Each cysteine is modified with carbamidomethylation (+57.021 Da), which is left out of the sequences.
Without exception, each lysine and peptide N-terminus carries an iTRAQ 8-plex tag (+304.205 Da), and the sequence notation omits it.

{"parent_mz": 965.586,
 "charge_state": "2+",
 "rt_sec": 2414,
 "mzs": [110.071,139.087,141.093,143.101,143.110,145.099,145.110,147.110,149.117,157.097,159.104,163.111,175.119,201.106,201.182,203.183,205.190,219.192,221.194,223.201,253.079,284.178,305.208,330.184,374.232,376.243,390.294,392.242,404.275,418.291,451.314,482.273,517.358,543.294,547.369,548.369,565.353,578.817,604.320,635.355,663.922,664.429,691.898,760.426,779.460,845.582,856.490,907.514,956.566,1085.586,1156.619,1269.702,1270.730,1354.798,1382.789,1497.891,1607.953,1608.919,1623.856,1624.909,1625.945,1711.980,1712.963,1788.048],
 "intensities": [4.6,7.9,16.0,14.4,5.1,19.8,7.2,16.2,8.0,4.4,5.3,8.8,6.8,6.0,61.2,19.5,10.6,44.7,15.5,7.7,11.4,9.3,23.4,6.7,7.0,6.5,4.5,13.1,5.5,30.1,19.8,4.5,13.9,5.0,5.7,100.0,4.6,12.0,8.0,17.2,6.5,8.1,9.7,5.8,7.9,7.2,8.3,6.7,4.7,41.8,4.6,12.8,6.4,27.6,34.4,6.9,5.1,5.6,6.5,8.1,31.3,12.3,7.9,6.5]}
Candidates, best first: {"SPDRPLDALIPK": "99%"}
Modifications: only the fixed ones
Chemical formula: C73[13C]14H148N22[15N]2O24
Share of listed intensity explained: 39%
Cleavages seen: 8 of 11
Organism: Penaeus vannamei
Neutral mass: 1929.157 Da
Peak assignments: b(1) 392.242; y(1) 451.314; internal-DRPL 482.273; b(7)++ 543.294; y(2) 548.369; b(8)++ 578.817; b(3) 604.320; b(9)++ 635.355; y(9)++ 663.922; y(9)++ 13C 664.429; b(10)++ 691.898; b(4) 760.426; y(5) 845.582; p-H2O++ 956.566; b(7) 1085.586; b(8) 1156.619; b(9) 1269.702; a(10) 1354.798; b(10) 1382.789

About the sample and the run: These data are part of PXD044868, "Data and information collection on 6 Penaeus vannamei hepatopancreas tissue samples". Sample from Penaeus vannamei. The protein sample was treated with trypsin for digestion. Measurements were performed with Q Exactive HF as the instrument.